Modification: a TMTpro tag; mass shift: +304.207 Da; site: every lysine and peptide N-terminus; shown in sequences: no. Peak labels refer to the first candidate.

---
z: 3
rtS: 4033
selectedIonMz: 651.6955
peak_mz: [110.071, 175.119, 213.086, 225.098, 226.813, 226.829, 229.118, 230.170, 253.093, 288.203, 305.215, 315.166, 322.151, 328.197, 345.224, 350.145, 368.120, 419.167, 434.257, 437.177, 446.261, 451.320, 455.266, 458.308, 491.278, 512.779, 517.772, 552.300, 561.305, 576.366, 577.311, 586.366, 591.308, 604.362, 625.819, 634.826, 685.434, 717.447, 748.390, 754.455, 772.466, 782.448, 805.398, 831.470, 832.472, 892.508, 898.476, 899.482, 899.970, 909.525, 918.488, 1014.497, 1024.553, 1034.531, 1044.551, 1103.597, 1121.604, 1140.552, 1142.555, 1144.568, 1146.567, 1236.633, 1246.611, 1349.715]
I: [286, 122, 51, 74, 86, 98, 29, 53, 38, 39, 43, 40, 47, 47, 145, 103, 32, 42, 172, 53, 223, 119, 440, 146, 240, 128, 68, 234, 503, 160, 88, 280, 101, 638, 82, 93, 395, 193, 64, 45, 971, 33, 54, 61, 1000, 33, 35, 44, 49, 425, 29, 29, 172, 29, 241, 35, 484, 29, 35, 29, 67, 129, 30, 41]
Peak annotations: b5+ 832.472, y7+ 772.466, b3+ 604.362, y10++ 561.305, y10+ 1121.604, y8++ 455.266, y8+ 909.525, y6+ 685.434, imm. H 110.071, y5+ 586.366, b7+ 1044.551, b2+ 491.278, y10-H2O++ 552.300, y8-H2O++ 446.261, b4+ 717.447, b1+ 434.257, y9+ 1024.553, a3+ 576.366, y4+ 458.308, y3+ 345.224, y11+ 1236.633, y9++ 512.779, y1+ 175.119, internal-PN[Deamidated]H 350.145, b8++ 591.308, b9++ 634.826, b9-H2O++ 625.819, internal-HS 225.098, b11++ 748.390, internal-PN[Deamidated]HS 437.177, internal-DP 213.086, y3-NH3+ 328.197, y7-H2O+ 754.455, tag ion 305.215, y12+ 1349.715, internal-SVQ 315.166, y2+ 288.203, internal-N[Deamidated]H 253.093, y10-H2O+ 1103.597, internal-ID 229.118
Candidate sequences:
1. EGLIDPN[Deamidated]HSVQIGIR	99%
PTMs: deamidation on N7; Chemical formula: C79[13C]7H142N22[15N]2O27; Monoisotopic mass: 1952.0652 Da; Mass error: -0.3 ppm; Explained intensity: 88%; Backbone bonds with an ion: 14 of 14; Observed mass: 1952.065 Da

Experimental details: Digestion protease: trypsin. Spectra were acquired on Orbitrap Fusion Lumos.